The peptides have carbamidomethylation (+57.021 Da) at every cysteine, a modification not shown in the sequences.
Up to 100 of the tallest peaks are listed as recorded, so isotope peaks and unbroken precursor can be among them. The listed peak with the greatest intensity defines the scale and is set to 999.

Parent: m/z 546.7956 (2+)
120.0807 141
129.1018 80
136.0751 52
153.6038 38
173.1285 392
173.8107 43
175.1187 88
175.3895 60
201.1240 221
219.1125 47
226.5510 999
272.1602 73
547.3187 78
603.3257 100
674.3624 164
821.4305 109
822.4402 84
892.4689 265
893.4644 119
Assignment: SLAFAWIER
Conf.: almost certain, 99%
Intensity explained: 57%
Source protein: ubiquitinyl hydrolase 1 (FOMPIDRAFT_1148232, S8E2C4)
Observed mass: 1091.577 Da
Stretches of unproven order: S1-L2, W6-E8
Fragment assignments:
- 175.1187: y_1
- 603.3257: y_4
- 674.3624: y_5
- 821.4305: y_6
- 892.4689: y_7
- 201.1240: b_2
- 272.1602: b_3
- 173.1285: a_2
- 219.1125: internal AF
- 120.0807: immonium F
- 822.4402: y_6 isotope
- 893.4644: y_7 isotope

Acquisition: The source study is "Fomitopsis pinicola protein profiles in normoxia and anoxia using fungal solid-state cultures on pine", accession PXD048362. Derived from Fomitopsis pinicola. The peptides result from digestion with trypsin. Spectrometer: Orbitrap Exploris 480.